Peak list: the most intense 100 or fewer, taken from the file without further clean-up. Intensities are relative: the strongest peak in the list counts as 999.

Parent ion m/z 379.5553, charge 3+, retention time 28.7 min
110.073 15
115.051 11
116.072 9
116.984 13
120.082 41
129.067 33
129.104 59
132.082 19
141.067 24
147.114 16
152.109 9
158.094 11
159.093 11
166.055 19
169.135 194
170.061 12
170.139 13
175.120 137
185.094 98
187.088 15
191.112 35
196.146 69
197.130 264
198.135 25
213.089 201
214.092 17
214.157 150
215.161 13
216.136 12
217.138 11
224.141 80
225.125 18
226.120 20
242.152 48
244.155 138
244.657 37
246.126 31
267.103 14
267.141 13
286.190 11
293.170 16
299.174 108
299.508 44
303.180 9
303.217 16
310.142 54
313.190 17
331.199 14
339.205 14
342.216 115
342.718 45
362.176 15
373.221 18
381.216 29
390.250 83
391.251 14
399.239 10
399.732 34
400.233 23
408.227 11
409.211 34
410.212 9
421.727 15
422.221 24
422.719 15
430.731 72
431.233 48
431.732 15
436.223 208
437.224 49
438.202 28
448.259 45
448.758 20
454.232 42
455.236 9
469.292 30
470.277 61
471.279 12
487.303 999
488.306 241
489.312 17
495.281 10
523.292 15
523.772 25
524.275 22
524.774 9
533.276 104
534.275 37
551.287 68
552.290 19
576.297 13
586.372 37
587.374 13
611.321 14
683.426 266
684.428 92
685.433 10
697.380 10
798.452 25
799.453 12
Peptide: QLPDPVPSKR [almost certain]
PTMs: none | Formula: C50H85N15O15 | Theoretical neutral mass: 1135.6350 Da | Intensity explained: 84% | Protein's organism: Homo sapiens | Precursor neutral mass: 1135.644 Da | Residues the ladder does not order: Q1-L2
Peaks accounted for:
m/z 158.094: y1-NH3
m/z 169.135: int. PV-CO
m/z 170.139: int. PV-CO+i
m/z 175.120: y1
m/z 185.094: int. PS
m/z 197.130: int. PV
m/z 198.135: int. PV+i
m/z 213.089: int. PD
m/z 214.092: int. PD+i
m/z 214.157: a2
m/z 215.161: a2+i
m/z 216.136: int. SK
m/z 224.141: b2-H2O
m/z 225.125: b2-NH3
m/z 242.152: b2
m/z 244.155: y4^2
m/z 244.657: y4^2+i
m/z 286.190: y2-NH3
m/z 299.174: y8^3
m/z 299.508: y8^3+i
m/z 303.217: y2
m/z 310.142: int. PDP
m/z 313.190: int. PSK
m/z 339.205: b3
m/z 342.216: y6^2
m/z 342.718: y6^2+i
m/z 373.221: y3-NH3
m/z 381.216: int. PVPS
m/z 390.250: y3
m/z 391.251: y3+i
m/z 399.732: y7^2
m/z 400.233: y7^2+i
m/z 409.211: int. PDPV
m/z 410.212: int. PDPV+i
m/z 436.223: b4-H2O
m/z 437.224: b4-H2O+i
m/z 448.259: y8^2
m/z 448.758: y8^2+i
m/z 454.232: b4
m/z 455.236: b4+i
m/z 469.292: y4-H2O
m/z 470.277: y4-NH3
m/z 471.279: y4-NH3+i
m/z 487.303: y4
m/z 488.306: y4+i
m/z 489.312: y4+2i
m/z 523.292: a5
m/z 533.276: b5-H2O
m/z 534.275: b5-H2O+i
m/z 551.287: b5
m/z 552.290: b5+i
m/z 586.372: y5
m/z 587.374: y5+i
m/z 683.426: y6
m/z 684.428: y6+i
m/z 685.433: y6+2i
m/z 798.452: y7
m/z 799.453: y7+i

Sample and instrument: organism=Homo sapiens. Method used for fragmentation: HCD.